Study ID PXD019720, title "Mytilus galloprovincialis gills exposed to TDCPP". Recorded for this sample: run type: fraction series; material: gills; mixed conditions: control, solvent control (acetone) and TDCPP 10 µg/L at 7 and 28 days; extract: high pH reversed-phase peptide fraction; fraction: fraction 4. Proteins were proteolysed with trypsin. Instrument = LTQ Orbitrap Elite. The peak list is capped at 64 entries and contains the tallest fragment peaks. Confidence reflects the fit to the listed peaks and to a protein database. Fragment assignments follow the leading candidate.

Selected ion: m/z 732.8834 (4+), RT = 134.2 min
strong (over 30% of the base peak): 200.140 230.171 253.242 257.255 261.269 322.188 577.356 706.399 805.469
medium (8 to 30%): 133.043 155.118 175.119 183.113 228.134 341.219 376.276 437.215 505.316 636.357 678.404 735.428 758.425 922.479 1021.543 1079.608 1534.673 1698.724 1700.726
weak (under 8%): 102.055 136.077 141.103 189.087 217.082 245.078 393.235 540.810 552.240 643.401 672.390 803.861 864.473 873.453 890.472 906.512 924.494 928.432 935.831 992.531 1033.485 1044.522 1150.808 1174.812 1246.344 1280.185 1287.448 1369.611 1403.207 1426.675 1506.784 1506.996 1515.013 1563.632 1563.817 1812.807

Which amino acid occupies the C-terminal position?
K, lysine.

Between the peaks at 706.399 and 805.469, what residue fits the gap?
Spacing 99.070 -> valine (V), residue mass 99.068.

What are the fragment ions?
376.28 = y(1), 505.32 = y(2), 636.36 = y(3), 735.43 = y(4), 864.47 = y(5), 992.53 = y(6), 393.24 = b(1), 577.36 = b(3), 706.40 = b(4), 805.47 = b(5), 906.51 = b(6), 1021.54 = b(7), 678.40 = a(4), 672.39 = internal-EGK(tmt)Q, 102.06 = imm E, 136.08 = imm Y, 230.17 = intact tag

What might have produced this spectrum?
1) (tmt)-YLAEVTDEDGAEGK(tmt)QEVMEK(tmt) (0.99)

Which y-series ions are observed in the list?
y1, y2, y3, y4, y5 and y6.

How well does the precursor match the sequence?
+0.1 ppm, based on a calculated m/z of 732.8833.

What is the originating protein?
14-3-3 protein epsilon (MGAL_10B065428, A0A8B6HIS2), residues 140 to 159.

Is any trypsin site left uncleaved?
Uncut after K14; total 1.